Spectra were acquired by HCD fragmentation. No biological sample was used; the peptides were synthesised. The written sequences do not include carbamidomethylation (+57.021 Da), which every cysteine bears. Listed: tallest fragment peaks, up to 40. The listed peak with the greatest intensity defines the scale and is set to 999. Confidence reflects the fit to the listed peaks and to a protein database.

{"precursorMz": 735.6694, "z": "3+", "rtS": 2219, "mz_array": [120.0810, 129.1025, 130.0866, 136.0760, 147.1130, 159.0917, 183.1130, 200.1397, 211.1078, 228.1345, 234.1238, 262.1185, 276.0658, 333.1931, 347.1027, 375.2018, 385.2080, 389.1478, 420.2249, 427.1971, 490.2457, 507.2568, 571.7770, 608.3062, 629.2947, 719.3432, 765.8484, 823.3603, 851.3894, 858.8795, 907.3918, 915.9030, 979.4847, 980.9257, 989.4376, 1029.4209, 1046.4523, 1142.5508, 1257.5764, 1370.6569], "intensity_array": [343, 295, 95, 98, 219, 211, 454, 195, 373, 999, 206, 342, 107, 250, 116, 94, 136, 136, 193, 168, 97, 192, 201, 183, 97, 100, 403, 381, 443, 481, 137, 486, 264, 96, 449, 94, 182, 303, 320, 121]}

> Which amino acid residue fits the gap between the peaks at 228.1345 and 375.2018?
Gap: 147.0673 | Match: phenylalanine (F) | Residue mass: 147.0684

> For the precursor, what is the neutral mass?
(m/z − 1.00728) × 3 = 2203.986 Da.

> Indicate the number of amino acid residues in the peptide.
Peptide length = 18 residues.

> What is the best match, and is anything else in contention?
LNFNADCLDYKDQTSSWK
Posterior probability: 99%
Other candidates: nothing close

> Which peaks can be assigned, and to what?
228.1345 is b2 | 915.9030 is y15^2 | 858.8795 is y14^2 | 989.4376 is y16^2 | 851.3894 is y7 | 765.8484 is y12^2 | 823.3603 is y13^2 | 211.1078 is b2-17 | 120.0810 is imm(F) | 262.1185 is NF internal | 1257.5764 is y10 | 1142.5508 is y9 | 129.1025 is y1-18 | 979.4847 is y8 | 333.1931 is y2 | 147.1130 is y1 | 159.0917 is imm(W) | 234.1238 is NF-28 internal | 571.7770 is y9^2 | 200.1397 is a2 | 420.2249 is y3 | 507.2568 is y4 | 608.3062 is y5 | 1046.4523 is y17^2 | 907.3918 is y15-17^2 | 389.1478 is DCL internal | 1370.6569 is y11 | 347.1027 is ADC internal | 276.0658 is DC internal | 719.3432 is y6-17 | 136.0760 is imm(Y) | 490.2457 is y8^2 | 629.2947 is y10^2 | 980.9257 is y16-17^2 | 130.0866 is y1-17 | 375.2018 is b3

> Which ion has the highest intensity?
m/z 228.1345 is identified as b2, representing the first 2 residues (LN), charge 1+.

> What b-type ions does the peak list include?
b2 and b3.